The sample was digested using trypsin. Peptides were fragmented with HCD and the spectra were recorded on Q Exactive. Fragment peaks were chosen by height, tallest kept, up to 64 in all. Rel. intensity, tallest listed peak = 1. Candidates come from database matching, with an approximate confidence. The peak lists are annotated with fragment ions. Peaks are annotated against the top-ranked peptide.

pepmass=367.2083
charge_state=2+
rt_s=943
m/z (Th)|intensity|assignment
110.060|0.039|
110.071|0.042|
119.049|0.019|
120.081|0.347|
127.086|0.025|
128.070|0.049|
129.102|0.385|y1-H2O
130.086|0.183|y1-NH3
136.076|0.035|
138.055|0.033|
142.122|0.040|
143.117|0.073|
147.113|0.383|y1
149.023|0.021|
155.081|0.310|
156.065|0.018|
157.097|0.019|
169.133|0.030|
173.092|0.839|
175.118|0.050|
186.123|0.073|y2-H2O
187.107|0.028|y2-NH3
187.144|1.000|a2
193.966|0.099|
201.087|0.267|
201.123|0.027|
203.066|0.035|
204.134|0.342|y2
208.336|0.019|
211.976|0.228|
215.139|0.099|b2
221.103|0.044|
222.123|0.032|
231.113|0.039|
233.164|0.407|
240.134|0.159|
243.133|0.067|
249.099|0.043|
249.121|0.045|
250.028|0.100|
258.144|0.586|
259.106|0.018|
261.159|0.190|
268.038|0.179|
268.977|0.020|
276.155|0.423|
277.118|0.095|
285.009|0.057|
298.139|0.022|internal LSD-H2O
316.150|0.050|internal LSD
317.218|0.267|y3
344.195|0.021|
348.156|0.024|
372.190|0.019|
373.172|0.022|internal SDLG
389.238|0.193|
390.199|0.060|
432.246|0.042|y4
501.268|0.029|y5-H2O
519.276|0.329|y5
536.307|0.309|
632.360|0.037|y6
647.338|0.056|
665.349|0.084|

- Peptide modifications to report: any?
  No modifications to list.

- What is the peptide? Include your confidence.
  1) TLSDLGK 99%

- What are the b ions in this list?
  b2.

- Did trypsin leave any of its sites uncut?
  No, none.

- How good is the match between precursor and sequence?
  The m/z should be 367.2082 in theory, so the error is +0.4 ppm.

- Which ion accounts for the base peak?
  Peak at m/z 187.144, assigned a2: the first 2 residues (TL), charge 1+, minus CO.